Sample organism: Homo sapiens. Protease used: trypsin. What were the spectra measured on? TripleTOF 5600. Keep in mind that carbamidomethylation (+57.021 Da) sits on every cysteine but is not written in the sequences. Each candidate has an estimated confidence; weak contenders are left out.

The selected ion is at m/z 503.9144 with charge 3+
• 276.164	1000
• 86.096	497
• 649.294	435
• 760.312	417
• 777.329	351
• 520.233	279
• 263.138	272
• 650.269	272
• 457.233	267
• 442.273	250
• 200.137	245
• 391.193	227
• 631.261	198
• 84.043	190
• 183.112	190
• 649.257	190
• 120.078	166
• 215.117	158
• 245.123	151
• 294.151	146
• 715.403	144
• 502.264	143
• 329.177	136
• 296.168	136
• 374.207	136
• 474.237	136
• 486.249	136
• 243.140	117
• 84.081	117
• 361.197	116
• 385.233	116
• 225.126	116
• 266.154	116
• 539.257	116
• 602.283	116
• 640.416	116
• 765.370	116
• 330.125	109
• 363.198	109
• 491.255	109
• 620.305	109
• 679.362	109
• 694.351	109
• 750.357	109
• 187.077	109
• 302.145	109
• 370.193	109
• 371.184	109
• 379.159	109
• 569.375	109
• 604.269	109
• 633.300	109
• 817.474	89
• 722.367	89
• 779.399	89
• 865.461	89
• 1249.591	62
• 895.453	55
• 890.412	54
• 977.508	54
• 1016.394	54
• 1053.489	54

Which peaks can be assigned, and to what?
276.164: y2+ +TR | 391.193: y3+ +D | 520.233: y4+ +E | 777.329: y6+ +QE | 890.412: y7+ +L | 1053.489: y8+ +Y | 457.233: b4+ | 620.305: b5+ +Y | 631.261: y5-H2O+ | 760.312: y6-NH3+ | 602.283: b5-H2O+ | 200.137: a2+ | 84.043: immonium E-H2O | 86.096: immonium L/I

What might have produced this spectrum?
NLQTYLQEEDTR
Confidence in the match: good
Lower-ranked matches: -